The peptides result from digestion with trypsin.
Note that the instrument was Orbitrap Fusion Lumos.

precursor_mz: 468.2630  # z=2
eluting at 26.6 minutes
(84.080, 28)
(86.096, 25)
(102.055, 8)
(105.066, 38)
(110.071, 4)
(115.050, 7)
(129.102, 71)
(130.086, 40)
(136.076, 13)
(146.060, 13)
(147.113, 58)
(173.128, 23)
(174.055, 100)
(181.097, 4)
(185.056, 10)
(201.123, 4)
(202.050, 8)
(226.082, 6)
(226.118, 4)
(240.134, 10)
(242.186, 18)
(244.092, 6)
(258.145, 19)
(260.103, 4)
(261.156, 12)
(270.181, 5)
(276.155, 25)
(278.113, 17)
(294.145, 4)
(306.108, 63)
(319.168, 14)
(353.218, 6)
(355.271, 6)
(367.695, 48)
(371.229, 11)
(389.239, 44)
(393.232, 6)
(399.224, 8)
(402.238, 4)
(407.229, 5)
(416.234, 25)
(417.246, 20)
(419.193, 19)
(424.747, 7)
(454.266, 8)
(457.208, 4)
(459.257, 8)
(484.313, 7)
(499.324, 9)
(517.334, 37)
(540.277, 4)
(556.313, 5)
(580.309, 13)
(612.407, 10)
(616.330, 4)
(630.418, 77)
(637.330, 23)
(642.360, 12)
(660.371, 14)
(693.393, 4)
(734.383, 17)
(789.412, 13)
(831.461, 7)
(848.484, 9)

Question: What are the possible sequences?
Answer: SW(diox)LKLEK
Estimated confidence: highly likely, 90%
Runners-up: none

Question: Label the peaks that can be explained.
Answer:
84.080	imm K-NH3
86.096	imm L/I
102.055	imm E
129.102	y1-H2O
130.086	y1-NH3
147.113	y1
242.186	internal LK
258.145	y2-H2O
276.155	y2
278.113	a2
306.108	b2
355.271	internal LKL
371.229	y3-H2O
389.239	y3
416.234	y6-NH3++
419.193	b3
424.747	y6++
459.257	prec-H2O++
484.313	internal LKLE
499.324	y4-H2O
517.334	y4
612.407	y5-H2O
630.418	y5
642.360	b5-H2O
660.371	b5
789.412	b6
831.461	y6-NH3
848.484	y6

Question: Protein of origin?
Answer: Lipocalin-like domain-containing protein (CUB97_07310, A0A2M8MA30), residues 81 to 87 (not unique: other genes encoding it, 12).

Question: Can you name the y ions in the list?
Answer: y1, y2, y3, y4, y5 and y6.

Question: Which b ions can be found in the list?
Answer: b2, b3, b5 and b6.

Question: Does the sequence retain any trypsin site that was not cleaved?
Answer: missed=1; after K4.